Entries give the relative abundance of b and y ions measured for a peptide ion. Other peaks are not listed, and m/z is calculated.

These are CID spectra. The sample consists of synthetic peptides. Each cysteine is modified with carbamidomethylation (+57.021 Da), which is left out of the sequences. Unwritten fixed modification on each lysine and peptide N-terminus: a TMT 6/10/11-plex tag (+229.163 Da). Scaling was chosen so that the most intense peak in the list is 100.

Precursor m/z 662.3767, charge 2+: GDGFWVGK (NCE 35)
922.535[100](y6) 402.219[89](b2) 433.297[78](y2)
792.388[48](b5) 532.366[46](y3) 718.445[45](y4)
891.456[44](b6) 606.308[38](b4) 376.276[14](y1)
948.478[11](b7) 459.240[10](b3) 865.513[10](y5)
287.192[7](b1) 1037.562[7](y7)

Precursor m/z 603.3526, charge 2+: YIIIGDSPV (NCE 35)
991.566[100](b7) 215.139[44](y2) 732.486[41](b4)
619.402[34](b3) 587.304[32](y6) 904.534[23](b6)
474.219[17](y5) 302.171[14](y3) 506.318[5](b2)
700.388[3](y7) 789.507[3](b5)

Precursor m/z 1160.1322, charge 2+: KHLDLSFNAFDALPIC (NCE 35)
909.501[100](b12 2+) 966.043[93](b13 2+) 873.983[69](b11 2+)
952.598[20](b4) 1071.112[17](b15 2+) 1931.079[14](b13)
742.935[12](b9 2+) 816.469[11](b10 2+) 707.416[8](b8 2+)
1014.570[8](b14 2+) 389.185[4](y3) 1065.682[4](b5)
837.571[3](b3) 1484.863[3](b9) 1746.958[3](b11)
1817.995[3](b12) 587.428[2](b1) 724.487[2](b2)
1299.782[2](b7) 1413.825[2](b8) 1631.931[2](b10)
502.269[1](y4) 1367.666[1](y12)

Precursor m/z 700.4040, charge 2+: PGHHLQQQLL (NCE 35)
634.857[100](b9 2+) 578.315[99](b8 2+) 771.446[16](b5)
514.285[15](b7 2+) 899.505[14](b6) 658.362[10](b4)
521.303[8](b3) 879.505[6](y7) 1027.563[6](b7)
450.256[5](b6 2+) 537.296[3](y9 2+) 629.362[3](y5)
386.227[2](b5 2+) 501.303[2](y4) 373.245[1](y3)
742.446[1](y6)

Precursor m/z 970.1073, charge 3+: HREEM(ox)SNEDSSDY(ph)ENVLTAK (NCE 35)
687.301[100](b9 2+) 831.847[98](b12 2+) 661.445[86](y4)
1124.439[86](b16 2+) 464.729[77](b5 2+) 548.361[53](y3)
928.451[48](b5) 1246.628[32](y8) 874.556[31](y6)
376.276[30](y1) 1535.719[30](y11) 447.313[29](y2)
1017.883[29](b14 2+) 629.788[28](b8 2+) 760.513[28](y5)
1074.904[24](b15 2+) 1180.981[24](b17 2+) 947.419[22](y14 2+)
953.362[21](b13 2+) 1258.568[18](b8) 1267.023[17](b19 2+)
1003.599[15](y7) 781.415[12](b4) 890.398[12](y13 2+)
774.333[10](b11 2+) 652.373[9](b3) 1373.595[8](b9)
1448.687[8](y10) 565.267[7](b7 2+) 730.817[7](b10 2+)
1361.655[7](y9) 331.226[6](y4 2+) 523.330[5](b2)
1129.526[5](b7) 1650.746[5](y12) 367.229[4](b1)
391.211[4](b4 2+) 1231.505[4](b18 2+) 1064.453[3](y16 2+)
681.331[2](y9 2+) 1015.483[2](b6) 1128.974[2](y17 2+)
1662.686[2](b12) 1779.789[2](y13) 1893.832[2](y14)
502.303[1](y7 2+) 508.245[1](b6 2+) 1193.496[1](y18 2+)
1271.546[1](y19 2+) 1460.627[1](b10) 1547.659[1](b11)

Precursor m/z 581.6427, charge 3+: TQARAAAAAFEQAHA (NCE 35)
758.907[100](b13 2+) 723.389[53](b12 2+) 659.359[23](b11 2+)
594.838[11](b10 2+) 521.304[9](b9 2+) 227.114[5](y2)
379.230[2](b5 2+) 485.785[2](b8 2+) 298.151[1](y3)
702.321[1](y6) 773.358[1](y7)

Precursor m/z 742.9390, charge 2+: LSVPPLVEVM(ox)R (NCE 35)
529.355[100](b3) 956.523[83](y8) 430.286[33](b2)
343.254[17](b1) 1064.655[17](b8) 1142.624[17](y10)

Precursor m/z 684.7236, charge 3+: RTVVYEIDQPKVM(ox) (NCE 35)
603.340[100](b8 2+) 667.369[64](b9 2+) 719.432[27](y4)
489.285[16](b6 2+) 602.826[12](y8 2+) 847.491[12](y5)
545.827[10](b7 2+) 360.220[8](y4 2+) 944.059[8](b12 2+)
848.519[6](b5) 622.380[5](y3) 783.426[5](y11 2+)
894.525[5](b11 2+) 962.518[5](y6) 977.562[4](b6)
1205.673[4](b8) 386.271[3](b1) 424.763[3](b5 2+)
538.305[3](y7 2+) 586.387[3](b3) 1333.731[3](b9)
487.319[2](b2) 1075.602[2](y7) 1090.646[2](b7)
481.763[1](y6 2+)

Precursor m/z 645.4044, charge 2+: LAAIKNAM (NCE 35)
570.879[100](b7 2+) 947.555[64](y7) 535.360[53](b6 2+)
876.517[35](y6) 478.339[34](b5 2+) 343.254[32](b1)
485.328[30](b3) 692.396[30](y4) 414.291[27](b2)
805.480[24](y5) 598.413[20](b4) 955.670[2](b5)

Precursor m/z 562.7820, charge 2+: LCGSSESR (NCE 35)
863.413[100](b6) 262.151[64](y2) 782.310[23](y7)
950.445[17](b7) 734.370[12](b5) 343.254[9](b1)
503.285[9](b2) 647.338[9](b4) 175.119[8](y1)
622.279[7](y6) 391.194[3](y3) 478.226[3](y4)
391.659[1](y7 2+)

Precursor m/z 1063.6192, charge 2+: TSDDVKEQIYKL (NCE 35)
998.072[100](b11 2+) 739.971[73](y8 2+) 797.484[65](y9 2+)
648.304[44](b4) 1478.935[30](y8) 533.277[27](b3)
652.423[25](y3) 1593.962[25](y9) 893.566[19](y5)
1233.673[19](b7) 1022.608[18](y6) 1474.815[17](b9)
1361.731[16](b8) 489.360[13](y2) 765.507[13](y4)
1104.630[13](b6) 1379.866[13](y7) 1637.879[13](b10)
898.514[12](y11 2+) 681.369[9](b8 2+) 737.911[7](b9 2+)
819.443[7](b10 2+) 690.437[6](y7 2+) 747.372[6](b5)
854.998[5](y10 2+) 1796.021[4](y11) 617.340[3](b7 2+)
418.250[2](b2) 1708.989[2](y10) 331.218[1](b1)

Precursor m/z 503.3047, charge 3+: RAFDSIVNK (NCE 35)
360.206[100](b4 2+) 789.503[40](y5) 490.319[37](y2)
589.387[25](y3) 403.722[19](b5 2+) 460.264[19](b6 2+)
566.819[12](b8 2+) 376.276[10](y1) 509.798[6](b7 2+)
919.520[6](b6) 395.255[5](y5 2+) 702.471[5](y4)
229.158[2](b2 2+) 295.197[2](y3 2+) 302.692[2](b3 2+)
719.404[2](b4) 806.436[2](b5) 193.639[1](b1 2+)
386.271[1](b1) 452.769[1](y6 2+)